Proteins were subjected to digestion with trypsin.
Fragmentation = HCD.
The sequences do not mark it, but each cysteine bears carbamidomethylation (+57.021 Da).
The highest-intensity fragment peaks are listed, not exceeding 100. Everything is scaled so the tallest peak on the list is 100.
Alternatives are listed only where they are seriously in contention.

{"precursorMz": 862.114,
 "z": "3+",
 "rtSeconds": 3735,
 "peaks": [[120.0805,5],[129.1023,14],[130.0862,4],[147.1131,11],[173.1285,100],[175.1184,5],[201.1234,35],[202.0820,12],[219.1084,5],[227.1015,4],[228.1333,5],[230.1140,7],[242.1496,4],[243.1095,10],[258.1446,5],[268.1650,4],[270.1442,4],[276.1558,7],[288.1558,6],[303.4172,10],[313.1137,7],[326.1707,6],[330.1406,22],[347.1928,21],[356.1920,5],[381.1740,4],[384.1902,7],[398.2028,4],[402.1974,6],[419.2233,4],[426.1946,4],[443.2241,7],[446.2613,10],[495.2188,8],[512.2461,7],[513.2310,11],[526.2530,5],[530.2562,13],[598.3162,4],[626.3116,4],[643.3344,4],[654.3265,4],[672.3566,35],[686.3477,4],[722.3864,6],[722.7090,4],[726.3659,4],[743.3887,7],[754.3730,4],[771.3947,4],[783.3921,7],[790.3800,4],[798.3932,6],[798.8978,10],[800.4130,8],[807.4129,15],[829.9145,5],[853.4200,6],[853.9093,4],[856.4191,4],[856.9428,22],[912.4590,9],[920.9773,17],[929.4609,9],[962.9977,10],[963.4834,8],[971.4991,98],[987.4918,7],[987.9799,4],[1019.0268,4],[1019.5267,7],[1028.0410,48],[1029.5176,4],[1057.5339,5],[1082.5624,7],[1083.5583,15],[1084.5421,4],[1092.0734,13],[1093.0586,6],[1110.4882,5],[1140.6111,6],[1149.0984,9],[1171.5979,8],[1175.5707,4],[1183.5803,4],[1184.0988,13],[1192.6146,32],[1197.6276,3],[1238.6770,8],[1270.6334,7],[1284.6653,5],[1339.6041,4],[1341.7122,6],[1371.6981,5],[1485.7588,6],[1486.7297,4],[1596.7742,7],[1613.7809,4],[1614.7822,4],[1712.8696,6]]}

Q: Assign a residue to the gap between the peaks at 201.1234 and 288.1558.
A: Observed 87.0324, residue mass 87.0320, matched to serine (S).

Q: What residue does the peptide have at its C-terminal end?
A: Lysine (K)

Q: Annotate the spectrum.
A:
147.1131: y1
276.1558: y2
347.1928: y3
446.2613: y4
672.3566: y6
800.4130: y7
929.4609: y8
1057.5339: y9
1171.5979: y10
1284.6653: y11
1371.6981: y12
686.3477: y12^2
1485.7588: y13
743.3887: y13^2
807.4129: y14^2
1712.8696: y15
856.9428: y15^2
920.9773: y16^2
1028.0410: y18^2
1092.0734: y19^2
1149.0984: y20^2
1192.6146: y21^2
201.1234: b2
288.1558: b3
402.1974: b4
530.2562: b5
643.3344: b6
971.4991: b9
129.1023: y1-H2O
130.0862: y1-NH3
258.1446: y2-H2O
783.3921: y7-NH3
1596.7742: y14-NH3
798.3932: y14-H2O^2
798.8978: y14-NH3^2
912.4590: y16-NH3^2
962.9977: y17-NH3^2
1019.0268: y18-H2O^2
1019.5267: y18-NH3^2
1083.5583: y19-NH3^2
1183.5803: y21-H2O^2
1184.0988: y21-NH3^2
270.1442: b3-H2O
384.1902: b4-H2O
512.2461: b5-H2O
513.2310: b5-NH3
626.3116: b6-NH3
726.3659: b7-H2O
1082.5624: b10-NH3
173.1285: a2
202.0820: internal-SN
227.1015: internal-PE
228.1333: internal-QV
230.1140: internal-TQ
242.1496: internal-QI
243.1095: internal-NQ
326.1707: internal-PEV
330.1406: internal-SNQ
356.1920: internal-NQI
443.2241: internal-ISNQ
526.2530: internal-PEVAE

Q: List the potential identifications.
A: SISNQITQVQNSLNKEQPEVAEK
Confidence in the match: high

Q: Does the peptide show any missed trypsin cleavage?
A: 1 left uncut: after K15.